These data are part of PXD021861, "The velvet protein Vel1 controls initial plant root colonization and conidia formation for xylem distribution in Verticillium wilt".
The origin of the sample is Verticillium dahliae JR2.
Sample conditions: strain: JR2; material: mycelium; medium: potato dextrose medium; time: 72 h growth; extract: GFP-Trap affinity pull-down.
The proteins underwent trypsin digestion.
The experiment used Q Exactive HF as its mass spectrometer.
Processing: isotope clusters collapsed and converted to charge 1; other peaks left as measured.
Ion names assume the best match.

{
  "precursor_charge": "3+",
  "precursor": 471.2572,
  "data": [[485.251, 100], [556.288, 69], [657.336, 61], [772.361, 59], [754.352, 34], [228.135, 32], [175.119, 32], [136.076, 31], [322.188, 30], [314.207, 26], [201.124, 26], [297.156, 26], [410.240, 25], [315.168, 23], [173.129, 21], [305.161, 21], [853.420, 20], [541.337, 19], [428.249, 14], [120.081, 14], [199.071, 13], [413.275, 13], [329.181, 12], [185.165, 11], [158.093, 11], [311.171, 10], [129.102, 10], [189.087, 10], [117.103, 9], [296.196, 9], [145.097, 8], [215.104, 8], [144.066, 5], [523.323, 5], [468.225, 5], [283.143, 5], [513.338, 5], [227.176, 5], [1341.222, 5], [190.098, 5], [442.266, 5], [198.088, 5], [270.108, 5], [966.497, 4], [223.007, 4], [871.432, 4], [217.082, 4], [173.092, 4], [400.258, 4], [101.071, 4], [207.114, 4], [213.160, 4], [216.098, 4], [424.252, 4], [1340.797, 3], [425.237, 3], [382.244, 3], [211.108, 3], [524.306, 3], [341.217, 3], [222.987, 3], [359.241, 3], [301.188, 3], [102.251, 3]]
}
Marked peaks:
y1 +R	175.119
y2 +F	322.188
y3 +Y	485.251
y4 +A	556.288
y5 +T	657.336
y6 +D	772.361
y7 +V	871.432
b2 +VQ	228.135
b3 +S	315.168
b4 +L	428.249
b5 +L	541.337
y1-17	158.093
y2-17	305.161
y3-17	468.225
y6-18	754.352
y7-18	853.420
b2-17	211.108
b3-18	297.156
b4-18	410.240
b5-18	523.323
b5-17	524.306
a4	400.258
a5	513.338
internal-TA-28	145.097
internal-TA	173.092
internal-SL-28	173.129
internal-LV-28	185.165
internal-DT-28	189.087
internal-QS-18	198.088
internal-DT-18	199.071
internal-SL	201.124
internal-LV	213.160
internal-VD	215.104
internal-QS	216.098
internal-DT	217.082
internal-LL	227.176
internal-SLL-18	296.196
internal-QSL-18	311.171
internal-SLL	314.207
internal-QSL	329.181
internal-SLLV	413.275
internal-QSLL	442.266
immonium Q	101.071
immonium F	120.081
immonium Y	136.076
Sequence: VQSLLVDTAYFR
Confidence in the match: 0.99
PTMs: none | Elemental formula: C65H102N16O19 | Theoretical neutral mass: 1410.7507 Da | Mass error: -0.7 ppm | Measured neutral mass: 1410.750 Da | Residues the ladder does not order: V1-Q2